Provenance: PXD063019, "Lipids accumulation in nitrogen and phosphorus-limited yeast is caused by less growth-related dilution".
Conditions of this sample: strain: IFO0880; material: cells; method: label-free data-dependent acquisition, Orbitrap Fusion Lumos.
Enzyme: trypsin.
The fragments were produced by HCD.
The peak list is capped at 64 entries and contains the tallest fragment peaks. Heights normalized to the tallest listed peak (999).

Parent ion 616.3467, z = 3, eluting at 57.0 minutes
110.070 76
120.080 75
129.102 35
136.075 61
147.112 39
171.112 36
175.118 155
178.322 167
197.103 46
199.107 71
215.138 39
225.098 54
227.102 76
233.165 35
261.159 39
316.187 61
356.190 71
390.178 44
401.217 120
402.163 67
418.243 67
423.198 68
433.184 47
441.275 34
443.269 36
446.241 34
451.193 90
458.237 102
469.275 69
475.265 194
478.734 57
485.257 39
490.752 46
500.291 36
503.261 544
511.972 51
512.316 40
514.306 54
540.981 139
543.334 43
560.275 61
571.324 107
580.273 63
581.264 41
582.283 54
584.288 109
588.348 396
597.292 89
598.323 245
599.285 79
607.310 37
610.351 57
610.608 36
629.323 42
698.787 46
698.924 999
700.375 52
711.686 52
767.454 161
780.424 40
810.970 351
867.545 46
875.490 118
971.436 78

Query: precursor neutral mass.
1846.018 Da, from (m/z − 1.00728) × 3.

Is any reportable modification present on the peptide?
No modifications to list.

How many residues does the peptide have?
Its length is 17 residues.

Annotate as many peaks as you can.
  110.070 immonium H
  136.075 immonium Y
  175.118 y1
  199.107 a2
  227.102 b2
  423.198 a4
  433.184 b4-H2O
  451.193 b4
  490.752 b8^2+
  511.972 y14^3+
  540.981 y15^3+
  610.351 precursor-H2O^3+
  698.924 y13^2+
  767.454 y14^2+
  780.424 b15^2+
  810.970 y15^2+
  867.545 y9
  875.490 y16^2+

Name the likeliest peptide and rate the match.
PESHPYIRPAAGALVLR
Estimated confidence: 99%